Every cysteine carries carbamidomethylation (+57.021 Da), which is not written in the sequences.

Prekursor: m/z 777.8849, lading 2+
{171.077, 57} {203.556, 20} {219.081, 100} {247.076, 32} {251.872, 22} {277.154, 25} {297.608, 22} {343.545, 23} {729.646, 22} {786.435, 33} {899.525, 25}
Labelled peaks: 786.435: y6, 899.525: y7 +L, 247.076: b2 +DM, 219.081: a2, 277.154: int(LY)
Best match: DMFDFLYLYSIK
Assignment confidence: 90%
Error: +4.9 ppm
Intensity explained: 56%
Cleavages seen: 3 of 11
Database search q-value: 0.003
Measured neutral mass: 1553.755 Da
Order not shown by the fragments: D1-M2, F3-F5, Y7-K12

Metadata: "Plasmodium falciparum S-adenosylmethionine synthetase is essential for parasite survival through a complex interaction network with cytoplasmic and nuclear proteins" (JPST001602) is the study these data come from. Digestion: trypsin. Precursor fragmentation: HCD.